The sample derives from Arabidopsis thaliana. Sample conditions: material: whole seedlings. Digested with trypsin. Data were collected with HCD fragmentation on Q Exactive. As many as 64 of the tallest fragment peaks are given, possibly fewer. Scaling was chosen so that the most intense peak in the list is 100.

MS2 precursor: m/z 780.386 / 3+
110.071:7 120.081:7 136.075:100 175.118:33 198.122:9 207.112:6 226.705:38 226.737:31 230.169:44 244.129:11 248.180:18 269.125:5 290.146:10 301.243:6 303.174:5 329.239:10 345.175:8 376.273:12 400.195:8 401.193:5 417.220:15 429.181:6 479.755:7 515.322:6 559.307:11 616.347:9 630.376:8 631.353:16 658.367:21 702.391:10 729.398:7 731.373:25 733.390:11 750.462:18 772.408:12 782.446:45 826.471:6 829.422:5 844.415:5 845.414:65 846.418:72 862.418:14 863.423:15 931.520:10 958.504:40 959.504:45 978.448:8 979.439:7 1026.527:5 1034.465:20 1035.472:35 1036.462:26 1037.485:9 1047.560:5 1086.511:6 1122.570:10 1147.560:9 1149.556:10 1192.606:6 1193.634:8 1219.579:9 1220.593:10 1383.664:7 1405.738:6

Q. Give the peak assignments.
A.
mz,ion
175.118,y_1 +R
303.174,y_2 +Q
417.220,y_3 +N
631.353,y_5 +TI
702.391,y_6 +A
862.418,y_7 +C(+57.02)
1034.465,y_9 +GD
1147.560,y_10 +L
329.239,b_1 +(+229.16)-V
616.347,b_4 +EGT
731.373,b_5 +D
845.414,b_6 +N
958.504,b_7 +I
1192.606,b_9 +YA
400.195,y_3-NH3
844.415,y_7-H2O
301.243,a_1
136.075,imm Y
230.169,whole tag
863.423,y_7 iso1
959.504,b_7 iso1

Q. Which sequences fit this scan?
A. (+229.16)-VEGTDNIYALGDC(+57.02)ATINQR [99%]

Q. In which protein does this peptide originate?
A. External alternative NAD(P)H-ubiquinone oxidoreductase B2, mitochondrial (NDB2, Q94BV7), residues 360 to 378; it is shared, with other genes numbering 3.

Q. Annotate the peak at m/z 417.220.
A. The annotation at m/z 417.220 is y_3, which stands for the last 3 residues (NQR), charge 1+.